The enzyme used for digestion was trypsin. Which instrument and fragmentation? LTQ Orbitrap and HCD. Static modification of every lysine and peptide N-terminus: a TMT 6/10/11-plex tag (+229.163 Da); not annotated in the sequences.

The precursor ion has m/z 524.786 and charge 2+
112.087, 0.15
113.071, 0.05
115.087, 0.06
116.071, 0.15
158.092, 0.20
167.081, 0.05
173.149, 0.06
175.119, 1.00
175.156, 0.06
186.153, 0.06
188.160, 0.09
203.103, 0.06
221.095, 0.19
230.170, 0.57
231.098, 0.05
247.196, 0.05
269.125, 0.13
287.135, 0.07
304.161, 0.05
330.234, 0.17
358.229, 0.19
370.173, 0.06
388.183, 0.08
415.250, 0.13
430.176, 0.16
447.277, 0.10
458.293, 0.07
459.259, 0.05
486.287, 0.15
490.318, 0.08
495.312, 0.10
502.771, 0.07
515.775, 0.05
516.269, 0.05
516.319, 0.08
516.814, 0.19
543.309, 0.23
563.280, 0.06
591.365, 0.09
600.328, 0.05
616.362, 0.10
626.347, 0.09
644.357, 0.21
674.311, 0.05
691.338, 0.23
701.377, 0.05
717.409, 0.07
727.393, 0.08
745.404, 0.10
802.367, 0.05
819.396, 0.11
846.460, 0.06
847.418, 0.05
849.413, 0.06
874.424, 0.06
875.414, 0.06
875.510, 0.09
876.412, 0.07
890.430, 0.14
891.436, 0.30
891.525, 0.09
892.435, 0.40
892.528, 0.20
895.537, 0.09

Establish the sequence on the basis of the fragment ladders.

Precursor (2+) at m/z 524.786: neutral mass 1047.557 Da.

y ladder as read from the C-terminus, with water plus a proton (19.018) as the base:
y1 175.119: +156.101 = R
y2 304.161: +129.042 = E
y? 563.280: +259.119 = a mass that would fit C + R, or M + Q
y? 691.338: +128.058 = a mass that would fit Q, or A + G
Remainder from the last y ion to MH+: 357.23 = Q with the terminal +229.16

From the N-terminus, the b series, with one proton (1.007) as its origin:
b1 358.229: +357.222 = Q with the terminal +229.16
b2 415.250: +57.021 = G
b3 486.287: +71.037 = A
b4 543.309: +57.022 = G
b5 644.357: +101.048 = T
b6 745.404: +101.047 = T
From the final b ion to the full peptide (MH+, water subtracted): 285.15 = a mass that would fit E + R, or V + W

QGAGTTER matches; calculated mass 1047.551 Da.

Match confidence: 99%
Fragment assignments: 112.087 = imm(R-NH3) | 158.092 = y1-NH3 | 175.119 = y1 | 203.103 = internal-TT | 230.170 = tag ion | 231.098 = internal-TE | 287.135 = y2-NH3 | 304.161 = y2 | 330.234 = a1 | 358.229 = b1 | 388.183 = y3-NH3 | 415.250 = b2 | 458.293 = a3 | 486.287 = b3 | 515.775 = precursor-H2O++ | 516.269 = precursor-NH3++ | 543.309 = b4 | 563.280 = y5 | 616.362 = a5 | 626.347 = b5-H2O | 644.357 = b5 | 674.311 = y7-NH3 | 691.338 = y7 | 717.409 = a6 | 727.393 = b6-H2O | 745.404 = b6